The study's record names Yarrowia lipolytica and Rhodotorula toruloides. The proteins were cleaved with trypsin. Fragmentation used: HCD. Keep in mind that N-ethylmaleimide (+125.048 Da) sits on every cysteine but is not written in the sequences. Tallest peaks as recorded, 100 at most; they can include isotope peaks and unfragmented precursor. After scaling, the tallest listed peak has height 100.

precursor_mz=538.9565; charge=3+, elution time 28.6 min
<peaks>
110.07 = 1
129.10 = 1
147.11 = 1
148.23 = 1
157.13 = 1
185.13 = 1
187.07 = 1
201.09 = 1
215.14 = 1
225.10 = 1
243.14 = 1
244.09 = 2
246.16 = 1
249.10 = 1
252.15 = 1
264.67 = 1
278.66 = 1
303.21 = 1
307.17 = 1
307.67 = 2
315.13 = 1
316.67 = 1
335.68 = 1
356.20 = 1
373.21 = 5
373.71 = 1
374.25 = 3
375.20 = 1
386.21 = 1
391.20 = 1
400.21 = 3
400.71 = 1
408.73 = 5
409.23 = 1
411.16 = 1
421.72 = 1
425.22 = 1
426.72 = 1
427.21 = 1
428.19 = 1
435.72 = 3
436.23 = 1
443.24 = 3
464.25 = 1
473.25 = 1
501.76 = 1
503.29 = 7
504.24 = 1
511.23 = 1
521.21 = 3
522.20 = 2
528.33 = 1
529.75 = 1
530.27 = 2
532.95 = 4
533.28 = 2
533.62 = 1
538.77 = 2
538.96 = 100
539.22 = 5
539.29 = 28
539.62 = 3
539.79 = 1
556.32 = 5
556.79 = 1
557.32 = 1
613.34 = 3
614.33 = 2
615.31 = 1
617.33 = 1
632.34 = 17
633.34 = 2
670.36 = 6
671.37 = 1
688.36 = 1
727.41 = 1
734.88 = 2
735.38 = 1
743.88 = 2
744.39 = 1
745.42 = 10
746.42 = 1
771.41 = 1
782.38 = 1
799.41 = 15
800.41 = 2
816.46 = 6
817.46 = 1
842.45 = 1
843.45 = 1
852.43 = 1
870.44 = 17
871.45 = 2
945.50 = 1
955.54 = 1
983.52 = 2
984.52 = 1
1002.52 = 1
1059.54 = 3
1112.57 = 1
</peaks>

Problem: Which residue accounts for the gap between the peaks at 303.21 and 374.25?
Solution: Gap 71.04: alanine (A), residue mass 71.04.

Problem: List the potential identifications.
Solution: RAQSLGGEALEEARK (very high)

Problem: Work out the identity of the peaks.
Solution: 129.10 [y1-H2O+]; 147.11 [y1+]; 157.13 [AL-CO internal]; 185.13 [AL internal]; 187.07 [GE internal]; 201.09 [EA internal]; 215.14 [LE-CO internal]; 243.14 [LE internal]; 244.09 [GGE internal]; 252.15 [y4++]; 278.66 [b5++]; 303.21 [y2+]; 307.17 [b6++]; 307.67 [y5-H2O++]; 315.13 [GGEA internal]; 316.67 [y5++]; 335.68 [b7++]; 356.20 [b3+]; 373.21 [y6++]; 373.71 [y6++ M+1]; 374.25 [y3+]; 391.20 [b8-H2O++]; 400.21 [b8++]; 400.71 [b8++ M+1]; 408.73 [y7++]; 409.23 [y7++ M+1]; 425.22 [b4-H2O+]; 426.72 [b9-H2O++]; 427.21 [b9-NH3++]; 435.72 [b9++]; 436.23 [b9++ M+1]; 443.24 [b4+]; 464.25 [y8-H2O++]; 473.25 [y8++]; 501.76 [y9++]; 503.29 [y4+]; 528.33 [a5+]; 530.27 [y10++]; 532.95 [precursor-H2O+++]; 533.28 [precursor-H2O+++ M+1]; 533.62 [precursor-H2O+++ M+2]; 538.96 [precursor+++]; 539.29 [precursor+++ M+1]; 539.62 [precursor+++ M+2]; 556.32 [b5+]; 556.79 [b11++]; 557.32 [b5+ M+1]; 613.34 [b6+]; 614.33 [y5-H2O+]; 615.31 [y5-NH3+]; 632.34 [y5+]; 633.34 [y5+ M+1]; 670.36 [b7+]; 671.37 [b7+ M+1]; 727.41 [y6-H2O+]; 734.88 [b14++]; 735.38 [b14++ M+1]; 745.42 [y6+]; 746.42 [y6+ M+1]; 771.41 [a8+]; 782.38 [b8-NH3+]; 799.41 [b8+]; 800.41 [b8+ M+1]; 816.46 [y7+]; 817.46 [y7+ M+1]; 842.45 [a9+]; 843.45 [a9+ M+1]; 852.43 [b9-H2O+]; 870.44 [b9+]; 871.45 [b9+ M+1]; 945.50 [y8+]; 955.54 [a10+]; 983.52 [b10+]; 984.52 [b10+ M+1]; 1002.52 [y9+]; 1059.54 [y10+]; 1112.57 [b11+]

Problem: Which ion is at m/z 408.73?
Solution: The ion y7++ accounts for m/z 408.73: the last 7 residues (ALEEARK), charge 2+.

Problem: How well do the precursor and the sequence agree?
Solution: The computed m/z is 538.9568; the error is therefore -0.5 ppm.